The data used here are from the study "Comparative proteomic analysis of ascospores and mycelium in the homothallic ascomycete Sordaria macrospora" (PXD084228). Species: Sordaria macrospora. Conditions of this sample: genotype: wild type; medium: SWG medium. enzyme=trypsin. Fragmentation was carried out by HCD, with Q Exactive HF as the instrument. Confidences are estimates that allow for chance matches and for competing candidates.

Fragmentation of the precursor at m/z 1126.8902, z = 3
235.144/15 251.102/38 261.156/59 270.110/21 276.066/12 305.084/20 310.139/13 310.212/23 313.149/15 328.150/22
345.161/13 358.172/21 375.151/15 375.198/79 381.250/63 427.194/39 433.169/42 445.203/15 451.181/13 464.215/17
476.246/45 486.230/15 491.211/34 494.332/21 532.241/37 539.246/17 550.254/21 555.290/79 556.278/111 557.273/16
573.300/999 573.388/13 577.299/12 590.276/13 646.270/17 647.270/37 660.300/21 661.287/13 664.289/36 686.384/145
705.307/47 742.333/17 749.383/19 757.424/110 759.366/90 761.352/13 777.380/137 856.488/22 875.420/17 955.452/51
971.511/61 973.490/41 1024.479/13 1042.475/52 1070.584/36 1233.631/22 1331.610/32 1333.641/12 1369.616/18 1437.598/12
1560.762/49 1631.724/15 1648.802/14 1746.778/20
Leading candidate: EASYVNIPVIALC(cam)DADSPTEYVDVAIPTNNK
Reliability: 99%
Alternatives: none found
Monoisotopic mass: 3377.6337 Da | Explained intensity: 85% | Backbone bonds with an ion: 16 of 30 | Source protein: Small ribosomal subunit protein uS2 (RPS0, A0A8S8ZKC6) | Protein's organism: Sordaria macrospora | Precursor neutral mass: 3377.649 Da | Residues whose order the peaks leave open: E1-Y4, P8-V9, I10-S17, P18-E20, N30-K31
Peak annotations: 251.10 -> internal SY; 261.16 -> y2; 270.11 -> b3-H2O; 276.07 -> internal C(cam)D; 310.14 -> internal PTE-H2O; 310.21 -> internal IPV; 313.15 -> internal PTN; 328.15 -> internal PTE; 345.16 -> internal ALC(cam); 358.17 -> y3-NH3; 375.20 -> y3; 381.25 -> internal PVIA; 427.19 -> internal PTNN; 433.17 -> b4-H2O; 451.18 -> b4; 464.22 -> internal SYVN; 476.25 -> y4; 491.21 -> internal PTEY; 494.33 -> internal PVIAL; 532.24 -> b5-H2O; 550.25 -> b5; 555.29 -> y5-H2O; 556.28 -> y5-NH3; 573.30 -> y5; 647.27 -> b6-NH3; 664.29 -> b6; 686.38 -> y6; 705.31 -> internal PTEYVD; 749.38 -> a7; 757.42 -> y7; 759.37 -> b7-H2O; 777.38 -> b7; 856.49 -> y8; 971.51 -> y9; 973.49 -> b9; 1070.58 -> y10; 1233.63 -> y11; 1560.76 -> y14